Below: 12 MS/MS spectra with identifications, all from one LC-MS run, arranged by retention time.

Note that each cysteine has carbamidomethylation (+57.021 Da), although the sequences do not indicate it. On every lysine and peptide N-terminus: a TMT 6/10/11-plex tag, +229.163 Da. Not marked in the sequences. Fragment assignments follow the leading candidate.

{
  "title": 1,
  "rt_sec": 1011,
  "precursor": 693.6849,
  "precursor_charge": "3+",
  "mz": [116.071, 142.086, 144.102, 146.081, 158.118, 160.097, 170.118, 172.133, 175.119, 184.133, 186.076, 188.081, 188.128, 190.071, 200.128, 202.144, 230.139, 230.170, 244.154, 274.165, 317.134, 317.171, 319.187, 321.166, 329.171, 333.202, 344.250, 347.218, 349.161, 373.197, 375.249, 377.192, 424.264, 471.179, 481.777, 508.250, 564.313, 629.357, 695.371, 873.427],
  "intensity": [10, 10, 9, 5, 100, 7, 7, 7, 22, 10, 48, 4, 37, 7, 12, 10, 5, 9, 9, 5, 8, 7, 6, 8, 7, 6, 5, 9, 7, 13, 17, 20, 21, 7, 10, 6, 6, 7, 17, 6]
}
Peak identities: 175.119 y1 +R; 424.264 y5^2+; 481.777 y6^2+ +D; 629.357 b3 +RQD; 873.427 b5 +ED; 230.170 intact tag
Best hit: RQDEDEDDSLKDR
Assignment confidence: highly likely
Also possible: none found
Molecular formula: C78[13C]8H141N23[15N]2O34
Intensity explained: 14%
Species: Mus musculus
Neutral mass: 2078.033 Da

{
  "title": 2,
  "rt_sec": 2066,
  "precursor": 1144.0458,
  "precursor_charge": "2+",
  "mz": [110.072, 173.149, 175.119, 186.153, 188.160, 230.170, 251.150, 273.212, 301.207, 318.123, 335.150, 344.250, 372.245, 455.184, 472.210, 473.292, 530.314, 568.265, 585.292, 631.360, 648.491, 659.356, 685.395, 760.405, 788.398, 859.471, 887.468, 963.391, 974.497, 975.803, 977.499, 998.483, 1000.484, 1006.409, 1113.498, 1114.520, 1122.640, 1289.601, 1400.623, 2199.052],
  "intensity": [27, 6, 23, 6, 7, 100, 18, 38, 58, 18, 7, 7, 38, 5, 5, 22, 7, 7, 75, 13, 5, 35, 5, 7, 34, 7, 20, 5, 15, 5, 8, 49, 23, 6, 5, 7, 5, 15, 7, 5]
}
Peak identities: 175.119 y1 +R; 335.150 y2 +C; 472.210 y3 +H; 585.292 y4 +L; 998.483 y9; 1400.623 y13; 301.207 b1 +A; 372.245 b2 +A; 473.292 b3 +T; 530.314 b4 +G; 659.356 b5 +E; 788.398 b6 +E; 887.468 b7 +V; 974.497 b8 +S; 1289.601 b11 +AED; 318.123 y2-NH3; 455.184 y3-NH3; 568.265 y4-NH3; 273.212 a1; 344.250 a2; 631.360 a5; 760.405 a6; 859.471 a7; 251.150 internal LH; 110.072 immonium H; 230.170 intact tag
Best hit: AATGEEVSAEDLGGADLHCR
Assignment confidence: almost certain
Also possible: none found
Molecular formula: C90[13C]4H152N27[15N]O36S
Intensity explained: 87%
Species: Mus musculus
Neutral mass: 2286.077 Da

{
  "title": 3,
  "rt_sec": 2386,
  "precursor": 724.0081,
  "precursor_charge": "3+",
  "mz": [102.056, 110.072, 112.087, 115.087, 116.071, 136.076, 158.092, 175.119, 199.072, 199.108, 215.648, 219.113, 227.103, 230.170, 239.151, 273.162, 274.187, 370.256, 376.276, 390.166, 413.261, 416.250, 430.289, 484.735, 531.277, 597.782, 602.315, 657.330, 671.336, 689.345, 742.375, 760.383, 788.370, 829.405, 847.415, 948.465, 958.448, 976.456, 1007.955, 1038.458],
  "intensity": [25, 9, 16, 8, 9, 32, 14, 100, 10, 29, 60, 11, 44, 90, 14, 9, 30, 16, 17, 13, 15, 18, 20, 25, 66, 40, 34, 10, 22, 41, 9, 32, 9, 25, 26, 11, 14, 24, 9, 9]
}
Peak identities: 175.119 y1 +R; 430.289 y3 +VR; 215.648 y3^2+; 273.162 y4^2+ +D; 484.735 y7^2+ +YME; 597.782 y9^2+ +PE; 416.250 b1 +W; 531.277 b2 +D; 602.315 b3 +A; 689.345 b4 +S; 760.383 b5 +A; 847.415 b6 +S; 976.456 b7 +E; 158.092 y1-NH3; 413.261 y3-NH3; 657.330 y5-NH3; 788.370 y6-NH3; 671.336 b4-H2O; 742.375 b5-H2O; 829.405 b6-H2O; 958.448 b7-H2O; 948.465 a7; 199.108 internal EP-CO; 227.103 internal EP; 390.166 internal PEY; 102.056 immonium E; 112.087 immonium R-NH3; 136.076 immonium Y; 230.170 intact tag
Best hit: WDASASEPEYMEDVRR
Assignment confidence: almost certain
Also possible: none found
Molecular formula: C90[13C]4H141N24[15N]O32S
Intensity explained: 86%
Species: Mus musculus
Neutral mass: 2169.002 Da

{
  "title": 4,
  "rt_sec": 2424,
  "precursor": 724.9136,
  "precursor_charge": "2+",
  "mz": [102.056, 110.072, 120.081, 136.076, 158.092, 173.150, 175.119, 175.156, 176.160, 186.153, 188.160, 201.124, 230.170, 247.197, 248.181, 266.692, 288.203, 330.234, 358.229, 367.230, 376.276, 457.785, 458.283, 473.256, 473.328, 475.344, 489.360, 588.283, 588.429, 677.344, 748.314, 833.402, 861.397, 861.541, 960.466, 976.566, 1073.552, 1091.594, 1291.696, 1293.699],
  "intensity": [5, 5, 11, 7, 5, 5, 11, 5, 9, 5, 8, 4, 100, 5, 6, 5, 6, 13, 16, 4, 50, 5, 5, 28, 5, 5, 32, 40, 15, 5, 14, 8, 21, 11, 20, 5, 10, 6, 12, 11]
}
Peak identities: 376.276 y1 +K; 489.360 y2 +L; 588.429 y3 +V; 861.541 y5 +CL; 976.566 y6 +D; 1091.594 y7 +D; 358.229 b1 +Q; 473.256 b2 +D; 588.283 b3 +D; 748.314 b4 +C; 861.397 b5 +L; 960.466 b6 +V; 1073.552 b7 +L; 330.234 a1; 833.402 a5; 230.170 intact tag
Best hit: QDDCLVLK
Assignment confidence: almost certain
Also possible: none found
Molecular formula: C57[13C]8H111N13[15N]2O19S
Intensity explained: 72%
Species: Mus musculus
Neutral mass: 1447.813 Da

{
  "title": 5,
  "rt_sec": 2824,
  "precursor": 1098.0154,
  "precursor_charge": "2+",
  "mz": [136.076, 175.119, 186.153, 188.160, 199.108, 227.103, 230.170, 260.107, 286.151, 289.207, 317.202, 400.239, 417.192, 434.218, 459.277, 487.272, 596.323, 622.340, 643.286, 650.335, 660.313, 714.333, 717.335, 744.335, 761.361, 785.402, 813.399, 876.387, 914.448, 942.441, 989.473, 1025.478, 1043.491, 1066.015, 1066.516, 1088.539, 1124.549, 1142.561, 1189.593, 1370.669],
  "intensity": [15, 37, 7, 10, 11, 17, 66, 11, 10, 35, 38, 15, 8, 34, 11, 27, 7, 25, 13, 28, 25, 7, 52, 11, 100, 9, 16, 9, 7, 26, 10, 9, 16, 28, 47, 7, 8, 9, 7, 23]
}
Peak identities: 175.119 y1 +R; 434.218 y3 +MQ; 660.313 y5 +PE; 761.361 y6 +T; 876.387 y7 +D; 989.473 y8 +L; 1088.539 y9 +V; 1189.593 y10 +T; 317.202 b1 +S; 714.333 b4 +M(+15.99)SY; 286.151 y2-NH3; 417.192 y3-NH3; 643.286 y5-NH3; 744.335 y6-NH3; 400.239 b2-CH4SO; 487.272 b3-CH4SO; 650.335 b4-CH4SO; 813.399 b5-CH4SO; 942.441 b6-CH4SO; 1043.491 b7-CH4SO; 1142.561 b8-CH4SO; 1370.669 b10-CH4SO; 289.207 a1; 1066.015 precursor-CH4SO^2+; 199.108 internal TP; 227.103 internal PE; 260.107 internal MQ; 136.076 immonium Y; 230.170 intact tag; 1066.516 precursor-CH4SO^2+ M+1
Best hit: SM(+15.99)SYYETVLDTPEMQR
Assignment confidence: almost certain
Also possible: none found
Molecular formula: C91[13C]4H148N21[15N]O33S2
Intensity explained: 83%
Neutral mass: 2194.016 Da

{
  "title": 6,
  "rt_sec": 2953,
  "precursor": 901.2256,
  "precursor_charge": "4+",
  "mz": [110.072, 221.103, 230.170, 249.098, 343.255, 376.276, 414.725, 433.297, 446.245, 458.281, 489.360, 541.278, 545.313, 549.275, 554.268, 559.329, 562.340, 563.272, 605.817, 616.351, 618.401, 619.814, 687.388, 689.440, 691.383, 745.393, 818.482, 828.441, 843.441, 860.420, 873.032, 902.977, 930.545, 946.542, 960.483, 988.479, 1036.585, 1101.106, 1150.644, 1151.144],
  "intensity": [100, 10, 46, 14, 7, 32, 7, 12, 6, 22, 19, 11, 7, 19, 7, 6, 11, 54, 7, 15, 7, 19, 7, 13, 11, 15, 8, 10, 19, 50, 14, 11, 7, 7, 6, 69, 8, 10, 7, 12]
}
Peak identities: 376.276 y1 +K; 489.360 y2 +I; 618.401 y3 +E; 689.440 y4 +A; 818.482 y5 +E; 946.542 y6 +Q; 873.032 y11^2+; 930.545 y12^2+ +D; 343.255 b1 +L; 458.281 b2 +D; 545.313 b3 +S; 616.351 b4 +A; 745.393 b5 +E; 860.420 b6 +D; 988.479 b7 +Q; 563.272 b8^2+ +H; 619.814 b9^2+ +L; 554.268 b8-H2O^2+; 960.483 a7; 110.072 immonium H; 230.170 intact tag
Best hit: LDSAEDQHLVEM(+15.99)EDTLNKLQEAEIK
Assignment confidence: almost certain
Also possible: none found
Molecular formula: C146[13C]12H260N35[15N]3O54S
Intensity explained: 73%
Species: Mus musculus
Neutral mass: 3600.873 Da

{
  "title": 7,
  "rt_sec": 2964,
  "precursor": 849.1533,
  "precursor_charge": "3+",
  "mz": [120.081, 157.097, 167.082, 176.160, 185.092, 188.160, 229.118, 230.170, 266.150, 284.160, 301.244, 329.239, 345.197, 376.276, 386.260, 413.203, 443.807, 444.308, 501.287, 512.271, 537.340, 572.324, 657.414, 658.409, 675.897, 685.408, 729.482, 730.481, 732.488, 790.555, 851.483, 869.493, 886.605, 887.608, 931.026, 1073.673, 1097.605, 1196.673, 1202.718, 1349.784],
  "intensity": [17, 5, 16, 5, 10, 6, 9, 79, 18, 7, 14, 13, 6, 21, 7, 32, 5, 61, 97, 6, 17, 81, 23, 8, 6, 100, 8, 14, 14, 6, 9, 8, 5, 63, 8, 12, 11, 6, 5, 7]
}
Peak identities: 376.276 y1 +K; 790.555 y3 +GK; 887.608 y4 +P; 444.308 y4^2+; 1073.673 y6 +GE; 537.340 y6^2+; 1202.718 y7 +E; 1349.784 y8 +F; 931.026 y13^2+; 329.239 b1 +V; 386.260 b2 +G; 501.287 b3 +D; 572.324 b4 +A; 685.408 b5 +I; 869.493 b7 +PS; 1097.605 b9 +VE; 1196.673 b10 +V; 851.483 b7-H2O; 301.244 a1; 657.414 a5; 157.097 internal PS-CO; 167.082 internal PS-H2O; 185.092 internal PS; 229.118 internal VE; 266.150 internal PSV-H2O; 284.160 internal PSV; 413.203 internal PSVE; 512.271 internal PSVEV; 120.081 immonium F; 230.170 intact tag
Best hit: VGDAIPSVEVFEGEPGKK
Assignment confidence: almost certain
Also possible: none found
Molecular formula: C107[13C]12H192N23[15N]3O34
Intensity explained: 91%
Species: Mus musculus
Neutral mass: 2544.438 Da

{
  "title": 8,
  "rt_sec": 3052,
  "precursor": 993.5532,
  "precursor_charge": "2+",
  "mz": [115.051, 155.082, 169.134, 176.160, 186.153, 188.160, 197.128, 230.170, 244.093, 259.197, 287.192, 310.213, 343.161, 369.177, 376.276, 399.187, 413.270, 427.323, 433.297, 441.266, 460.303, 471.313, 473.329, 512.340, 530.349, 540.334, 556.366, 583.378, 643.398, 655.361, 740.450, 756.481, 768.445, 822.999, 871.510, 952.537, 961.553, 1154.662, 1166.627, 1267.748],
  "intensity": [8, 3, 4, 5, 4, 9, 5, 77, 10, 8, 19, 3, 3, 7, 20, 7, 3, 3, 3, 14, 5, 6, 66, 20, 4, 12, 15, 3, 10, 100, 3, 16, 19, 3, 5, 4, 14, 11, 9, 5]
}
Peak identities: 376.276 y1 +K; 473.329 y2 +P; 287.192 b1 +G; 441.266 b3 +PG; 540.334 b4 +V; 655.361 b5 +D; 768.445 b6 +L; 952.537 b8 +PS; 1166.627 b10 +VD; 556.366 y3-CH4SO; 643.398 y4-CH4SO; 756.481 y5-CH4SO; 871.510 y6-CH4SO; 1154.662 y9-CH4SO; 1267.748 y10-CH4SO; 259.197 a1; 413.270 a3; 512.340 a4; 740.450 a6; 961.553 precursor-CH4SO^2+; 155.082 internal PG; 369.177 internal PGVD; 399.187 internal PSVD; 230.170 intact tag
Best hit: GPGVDLPSVDLSM(+15.99)PK
Assignment confidence: almost certain
Also possible: none found
Molecular formula: C82[13C]8H150N18[15N]2O27S
Intensity explained: 86%
Species: Mus musculus
Neutral mass: 1985.092 Da

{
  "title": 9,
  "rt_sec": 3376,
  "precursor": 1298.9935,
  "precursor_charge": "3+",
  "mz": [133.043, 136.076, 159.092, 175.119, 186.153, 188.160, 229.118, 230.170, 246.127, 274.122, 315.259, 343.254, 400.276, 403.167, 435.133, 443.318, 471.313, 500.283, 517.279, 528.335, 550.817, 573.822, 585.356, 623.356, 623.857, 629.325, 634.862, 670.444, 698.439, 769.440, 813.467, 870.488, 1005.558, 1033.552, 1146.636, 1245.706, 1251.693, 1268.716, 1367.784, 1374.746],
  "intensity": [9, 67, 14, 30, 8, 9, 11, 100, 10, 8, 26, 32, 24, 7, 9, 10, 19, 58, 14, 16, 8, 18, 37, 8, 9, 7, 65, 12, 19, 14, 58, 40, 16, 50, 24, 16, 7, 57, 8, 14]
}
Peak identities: 175.119 y1 +R; 500.283 y4 +PVE; 629.325 y5 +E; 550.817 y7^2+ +NK; 1268.716 y9 +PA; 634.862 y9^2+; 1367.784 y10 +V; 343.254 b1 +I; 400.276 b2 +G; 471.313 b3 +A; 528.335 b4 +G; 585.356 b5 +G; 698.439 b6 +I; 813.467 b7 +D; 870.488 b8 +G; 1033.552 b9 +Y; 1146.636 b10 +L; 1245.706 b11 +V; 1374.746 b12 +E; 1251.693 y9-NH3; 315.259 a1; 443.318 a3; 670.444 a6; 1005.558 a9; 229.118 internal ID; 246.127 internal CL-CO; 274.122 internal CL; 403.167 internal CLE; 769.440 internal PANKE; 133.043 immonium C(cam); 136.076 immonium Y; 159.092 immonium W; 230.170 intact tag
Best hit: IGAGGIDGYLVEYCLEGSEEWVPANKEPVER
Assignment confidence: almost certain
Also possible: none found
Molecular formula: C168[13C]8H270N40[15N]2O55S
Intensity explained: 92%
Species: Mus musculus
Neutral mass: 3893.959 Da

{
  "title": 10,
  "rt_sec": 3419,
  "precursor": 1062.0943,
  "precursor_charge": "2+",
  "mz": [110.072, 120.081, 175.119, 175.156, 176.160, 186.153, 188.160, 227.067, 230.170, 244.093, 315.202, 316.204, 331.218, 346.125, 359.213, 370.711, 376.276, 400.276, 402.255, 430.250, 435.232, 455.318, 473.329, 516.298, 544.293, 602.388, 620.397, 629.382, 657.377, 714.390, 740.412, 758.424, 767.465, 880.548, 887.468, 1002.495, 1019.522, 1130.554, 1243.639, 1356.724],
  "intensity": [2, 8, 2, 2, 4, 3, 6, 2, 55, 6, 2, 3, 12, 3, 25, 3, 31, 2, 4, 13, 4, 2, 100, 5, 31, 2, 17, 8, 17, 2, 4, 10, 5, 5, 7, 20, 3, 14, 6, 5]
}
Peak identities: 376.276 y1 +K; 473.329 y2 +P; 620.397 y3 +F; 767.465 y4 +F; 880.548 y5 +L; 359.213 b1 +E; 430.250 b2 +A; 544.293 b3 +N; 657.377 b4 +L; 758.424 b5 +T; 887.468 b6 +E; 1002.495 b7 +D; 1130.554 b8 +Q; 1243.639 b9 +I; 1356.724 b10 +L; 455.318 y2-H2O; 602.388 y3-H2O; 740.412 b5-H2O; 331.218 a1; 402.255 a2; 516.298 a3; 629.382 a4; 244.093 internal DQ; 346.125 internal TED; 120.081 immonium F; 230.170 intact tag
Best hit: EANLTEDQILFFPK
Assignment confidence: almost certain
Also possible: none found
Molecular formula: C93[13C]8H157N19[15N]2O28
Intensity explained: 91%
Species: Mus musculus
Neutral mass: 2122.174 Da

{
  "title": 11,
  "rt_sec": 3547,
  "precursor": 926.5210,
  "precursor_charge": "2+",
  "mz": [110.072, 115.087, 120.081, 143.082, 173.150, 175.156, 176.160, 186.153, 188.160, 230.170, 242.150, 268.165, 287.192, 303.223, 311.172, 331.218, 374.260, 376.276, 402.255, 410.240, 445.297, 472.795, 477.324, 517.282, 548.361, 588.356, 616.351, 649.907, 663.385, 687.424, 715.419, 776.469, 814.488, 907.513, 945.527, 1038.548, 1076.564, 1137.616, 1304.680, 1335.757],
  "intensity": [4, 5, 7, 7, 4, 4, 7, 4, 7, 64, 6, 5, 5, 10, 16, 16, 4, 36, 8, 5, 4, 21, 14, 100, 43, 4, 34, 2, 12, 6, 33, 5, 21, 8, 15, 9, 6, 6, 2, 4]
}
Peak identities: 376.276 y1 +K; 477.324 y2 +T; 548.361 y3 +A; 663.385 y4 +D; 776.469 y5 +L; 907.513 y6 +M; 1038.548 y7 +M; 1137.616 y8 +V; 1335.757 y10 +VV; 331.218 b1 +T; 402.255 b2 +A; 517.282 b3 +D; 616.351 b4 +V; 715.419 b5 +V; 814.488 b6 +V; 945.527 b7 +M; 1076.564 b8 +M; 1304.680 b10 +LD; 303.223 a1; 374.260 a2; 588.356 a4; 687.424 a5; 230.170 intact tag
Best hit: TADVVVMMLDATK
Assignment confidence: almost certain
Also possible: none found
Molecular formula: C75[13C]8H144N16[15N]2O24S2
Intensity explained: 80%
Species: Mus musculus
Neutral mass: 1851.027 Da

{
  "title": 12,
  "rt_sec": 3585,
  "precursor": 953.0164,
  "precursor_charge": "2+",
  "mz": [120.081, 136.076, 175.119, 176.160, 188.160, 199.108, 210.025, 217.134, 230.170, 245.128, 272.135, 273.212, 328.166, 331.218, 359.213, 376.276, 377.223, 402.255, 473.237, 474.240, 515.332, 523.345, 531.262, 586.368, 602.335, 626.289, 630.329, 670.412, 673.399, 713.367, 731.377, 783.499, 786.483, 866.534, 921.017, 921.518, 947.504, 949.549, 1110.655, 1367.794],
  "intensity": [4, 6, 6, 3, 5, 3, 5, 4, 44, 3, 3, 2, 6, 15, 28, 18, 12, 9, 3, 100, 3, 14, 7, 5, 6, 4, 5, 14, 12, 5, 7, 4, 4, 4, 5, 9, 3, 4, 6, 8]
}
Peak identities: 376.276 y1 +K; 523.345 y2 +F; 670.412 y3 +F; 783.499 y4 +I; 359.213 b1 +E; 474.240 b2 +D; 531.262 b3 +G; 630.329 b4 +V; 731.377 b5 +T; 866.534 y5-CH4SO; 1110.655 y7-CH4SO; 1367.794 y10-CH4SO; 713.367 b5-H2O; 331.218 a1; 602.335 a4; 921.017 precursor-CH4SO^2+; 199.108 internal TP; 217.134 internal PF-CO; 245.128 internal PF; 120.081 immonium F; 230.170 intact tag; 921.518 precursor-CH4SO^2+ M+1
Best hit: EDGVTPFM(+15.99)IFFK
Assignment confidence: almost certain
Also possible: none found
Molecular formula: C85[13C]8H139N15[15N]2O23S
Intensity explained: 77%
Species: Mus musculus
Neutral mass: 1904.018 Da

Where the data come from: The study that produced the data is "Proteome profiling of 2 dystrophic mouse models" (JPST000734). Sample origin: Mus musculus. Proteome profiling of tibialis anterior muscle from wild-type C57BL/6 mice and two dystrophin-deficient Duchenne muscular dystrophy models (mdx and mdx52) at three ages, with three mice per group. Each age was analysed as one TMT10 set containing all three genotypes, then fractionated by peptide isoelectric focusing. Recorded for this sample: strain: C57BL/6 background; material: tibialis anterior muscle; health: mixed: healthy and Duchenne muscular dystrophy models; time: 80 weeks of age; multiplexed genotypes: wild type, mdx, mdx52 (3 mice each); fraction: IEF fraction 24. Peptides were produced with trypsin as the protease. The instrument in this experiment was Q Exactive; ions were fragmented by HCD.